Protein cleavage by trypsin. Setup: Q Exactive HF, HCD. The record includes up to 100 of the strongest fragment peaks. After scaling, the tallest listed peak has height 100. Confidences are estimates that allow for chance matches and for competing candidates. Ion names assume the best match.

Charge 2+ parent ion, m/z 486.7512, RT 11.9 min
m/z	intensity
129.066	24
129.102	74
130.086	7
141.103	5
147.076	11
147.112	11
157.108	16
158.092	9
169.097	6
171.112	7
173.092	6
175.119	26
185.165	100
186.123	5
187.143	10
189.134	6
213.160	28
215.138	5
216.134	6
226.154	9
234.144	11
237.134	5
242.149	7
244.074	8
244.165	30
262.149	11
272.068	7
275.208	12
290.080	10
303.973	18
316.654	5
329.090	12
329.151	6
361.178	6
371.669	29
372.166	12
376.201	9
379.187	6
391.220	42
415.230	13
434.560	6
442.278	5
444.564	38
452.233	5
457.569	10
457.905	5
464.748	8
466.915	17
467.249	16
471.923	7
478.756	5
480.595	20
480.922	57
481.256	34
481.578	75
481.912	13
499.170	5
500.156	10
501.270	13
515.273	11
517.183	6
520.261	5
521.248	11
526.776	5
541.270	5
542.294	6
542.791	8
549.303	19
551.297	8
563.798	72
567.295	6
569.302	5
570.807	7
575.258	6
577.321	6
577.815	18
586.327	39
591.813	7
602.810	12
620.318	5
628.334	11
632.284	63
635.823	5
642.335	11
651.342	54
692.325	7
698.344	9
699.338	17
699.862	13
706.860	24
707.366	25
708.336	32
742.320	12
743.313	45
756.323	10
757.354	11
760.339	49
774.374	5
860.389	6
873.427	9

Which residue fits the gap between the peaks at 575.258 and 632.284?
A difference of 57.026 is observed; it matches glycine (G), residue mass 57.021.

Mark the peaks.
147.112 → y1+ +K
244.165 → y2+ +P
415.230 → y4+ +GN
575.258 → y5+ +C(+57.02)
632.284 → y6+ +G
760.339 → y7+ +Q
873.427 → y8+ +I
213.160 → b2+ +VI
129.102 → y1-H2O+
130.086 → y1-NH3+
226.154 → y2-H2O+
743.313 → y7-NH3+
372.166 → y7-NH3++
185.165 → a2+

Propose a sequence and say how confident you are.
VIQGC(+57.02)GNPK
Posterior probability: 99%

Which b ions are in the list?
b2.

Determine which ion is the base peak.
The peak at m/z 185.165 is assigned to a2+, which represents the first 2 residues (VI), charge 1+, minus CO.

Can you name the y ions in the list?
y1, y2, y4, y5, y6, y7 and y8.